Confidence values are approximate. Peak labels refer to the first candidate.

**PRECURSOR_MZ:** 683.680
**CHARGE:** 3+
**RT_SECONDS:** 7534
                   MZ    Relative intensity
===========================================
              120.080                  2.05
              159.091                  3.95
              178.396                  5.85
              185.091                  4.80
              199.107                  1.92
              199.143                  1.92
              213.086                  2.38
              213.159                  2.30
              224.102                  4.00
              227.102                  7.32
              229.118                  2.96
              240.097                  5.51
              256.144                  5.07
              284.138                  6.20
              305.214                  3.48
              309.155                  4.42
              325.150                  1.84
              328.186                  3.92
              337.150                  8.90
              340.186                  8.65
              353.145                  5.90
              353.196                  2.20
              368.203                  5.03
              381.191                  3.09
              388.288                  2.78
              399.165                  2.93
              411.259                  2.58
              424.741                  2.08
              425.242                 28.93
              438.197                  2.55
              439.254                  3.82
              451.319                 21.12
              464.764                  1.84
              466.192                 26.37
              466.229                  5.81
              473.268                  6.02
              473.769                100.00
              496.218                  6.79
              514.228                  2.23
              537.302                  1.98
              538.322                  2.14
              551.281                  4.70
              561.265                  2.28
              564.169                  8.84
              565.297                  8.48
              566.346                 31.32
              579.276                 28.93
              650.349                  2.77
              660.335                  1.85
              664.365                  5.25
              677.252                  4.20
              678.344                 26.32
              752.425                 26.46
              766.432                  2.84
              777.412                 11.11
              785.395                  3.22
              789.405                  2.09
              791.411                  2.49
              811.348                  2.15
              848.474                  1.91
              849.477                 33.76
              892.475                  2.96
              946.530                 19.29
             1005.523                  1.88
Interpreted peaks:
- y1 +K[+304.2071], 451.319
- y2 +D, 566.346
- y3 +W, 752.425
- y4 +P, 849.477
- y4++, 425.242
- y5 +P, 946.530
- y5++, 473.769
- b5, 564.169
- b6 +L, 677.252
- y3-NH3++, 368.203
- y5-H2O++, 464.764
- b3-H3PO4, 240.097
- b4-H3PO4, 337.150
- b5-H3PO4, 466.192
- b6-H3PO4, 579.276
- b7-H3PO4, 678.344
- b8-H3PO4, 777.412
- b10-H3PO4, 1005.523
- int. DP-CO, 185.091
- int. PE-CO, 199.107
- int. VV, 199.143
- int. DP, 213.086
- int. LV, 213.159
- int. PE, 227.102
- int. LD, 229.118
- int. PW-CO, 256.144
- int. PW, 284.138
- int. VLD, 328.186
- int. PEL, 340.186
- int. PPW, 381.191
- int. PWD, 399.165
- int. PELV, 439.254
- int. DPPW, 496.218
- int. PELVV, 538.322
- imm. W, 159.091
- whole tag, 305.214
Leading candidate: [+42.0106]-AGS[+79.9663]PELVVLDPPWDK[+304.2071]
Est. probability: 99%
Modifications: acetylation on the N-terminus, phosphorylation on S3 and a TMTpro tag on K15
Explained intensity: 83%
Bonds covered: 7 of 14
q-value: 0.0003
Precursor neutral mass: 2048.018 Da
Residues whose order the peaks leave open: A1-E5, V7-D10

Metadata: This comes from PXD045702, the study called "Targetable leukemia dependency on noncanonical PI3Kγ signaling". The sample analysed here came from Homo sapiens. Sample details: extract: phosphopeptide enrichment (Fe-NTA). Protein cleavage by trypsin. Acquisition: HCD on Orbitrap Fusion Lumos.